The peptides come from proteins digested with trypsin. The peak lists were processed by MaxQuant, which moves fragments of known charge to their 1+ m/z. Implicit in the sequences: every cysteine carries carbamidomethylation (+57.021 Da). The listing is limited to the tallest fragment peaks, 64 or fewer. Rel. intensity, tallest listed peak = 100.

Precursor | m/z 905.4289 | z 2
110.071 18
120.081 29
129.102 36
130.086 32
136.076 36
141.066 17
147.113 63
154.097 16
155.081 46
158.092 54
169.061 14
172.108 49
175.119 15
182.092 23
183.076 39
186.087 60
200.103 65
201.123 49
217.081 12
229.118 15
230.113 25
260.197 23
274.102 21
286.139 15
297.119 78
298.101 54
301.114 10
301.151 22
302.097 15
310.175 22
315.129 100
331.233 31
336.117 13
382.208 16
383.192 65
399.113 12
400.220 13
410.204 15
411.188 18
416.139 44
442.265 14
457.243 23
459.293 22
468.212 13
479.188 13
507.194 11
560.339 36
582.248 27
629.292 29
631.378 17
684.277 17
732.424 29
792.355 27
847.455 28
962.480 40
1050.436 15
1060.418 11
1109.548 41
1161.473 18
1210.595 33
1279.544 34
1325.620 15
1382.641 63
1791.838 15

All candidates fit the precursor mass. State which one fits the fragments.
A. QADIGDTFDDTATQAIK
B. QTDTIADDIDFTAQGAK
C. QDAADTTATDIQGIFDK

A, namely QADIGDTFDDTATQAIK.

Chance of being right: 0.99
Peak identities: 120.081 [immonium F]; 129.102 [y1-18]; 130.086 [y1-17]; 147.113 [y1]; 172.108 [a2]; 182.092 [b2-18]; 183.076 [b2-17]; 200.103 [b2]; 201.123 [internal DI-28]; 217.081 [internal DT]; 229.118 [internal DI]; 230.113 [internal TQ]; 260.197 [y2]; 274.102 [internal GDT]; 286.139 [internal DIG]; 297.119 [b3-18]; 298.101 [b3-17]; 301.151 [internal ATQ]; 315.129 [b3]; 331.233 [y3]; 410.204 [b4-18]; 411.188 [b4-17]; 442.265 [y4-17]; 459.293 [y4]; 468.212 [b5-17]; 560.339 [y5]; 582.248 [b6-18]; 631.378 [y6]; 684.277 [b7-17]; 732.424 [y7]; 847.455 [y8]; 962.480 [y9]; 1060.418 [b10-18]; 1109.548 [y10]; 1161.473 [b11-18]; 1210.595 [y11]; 1325.620 [y12]; 1382.641 [y13]